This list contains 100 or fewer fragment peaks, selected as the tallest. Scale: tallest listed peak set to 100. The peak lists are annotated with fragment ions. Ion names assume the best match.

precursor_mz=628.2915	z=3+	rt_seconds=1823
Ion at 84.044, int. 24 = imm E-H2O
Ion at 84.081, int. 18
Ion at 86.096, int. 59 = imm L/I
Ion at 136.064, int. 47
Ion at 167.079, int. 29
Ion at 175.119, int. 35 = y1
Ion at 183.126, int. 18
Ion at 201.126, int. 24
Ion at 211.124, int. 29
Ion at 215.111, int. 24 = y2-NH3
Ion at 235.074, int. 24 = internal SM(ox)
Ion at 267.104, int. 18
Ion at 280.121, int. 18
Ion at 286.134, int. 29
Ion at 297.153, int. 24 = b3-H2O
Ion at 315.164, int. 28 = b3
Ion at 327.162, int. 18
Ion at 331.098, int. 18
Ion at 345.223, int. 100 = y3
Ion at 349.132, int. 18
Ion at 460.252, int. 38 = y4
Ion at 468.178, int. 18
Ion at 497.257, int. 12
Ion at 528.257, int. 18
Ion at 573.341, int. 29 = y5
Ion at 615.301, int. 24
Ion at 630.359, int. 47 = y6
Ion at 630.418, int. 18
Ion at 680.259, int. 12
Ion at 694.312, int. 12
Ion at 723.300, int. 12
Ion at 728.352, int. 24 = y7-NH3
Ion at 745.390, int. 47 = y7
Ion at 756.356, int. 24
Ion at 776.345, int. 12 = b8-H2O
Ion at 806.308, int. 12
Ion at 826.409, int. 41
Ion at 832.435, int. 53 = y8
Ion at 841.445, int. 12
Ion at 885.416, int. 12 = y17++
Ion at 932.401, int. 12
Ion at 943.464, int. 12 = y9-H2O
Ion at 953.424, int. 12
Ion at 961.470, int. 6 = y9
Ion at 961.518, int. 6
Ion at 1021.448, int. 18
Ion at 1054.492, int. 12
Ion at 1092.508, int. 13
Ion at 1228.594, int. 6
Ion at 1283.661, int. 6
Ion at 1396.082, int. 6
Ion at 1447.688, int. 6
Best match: LNSM(ox)STGSQESDGIDLGR (prob. 99%)
Modified residues: oxidation on M4; Molecular formula: C73H123N23O33S; Error: +8.1 ppm; Explained intensity: 50%; Backbone bonds with an ion: 10 of 17; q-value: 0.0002; Neutral mass: 1881.853 Da

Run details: Protein digestion was performed with trypsin.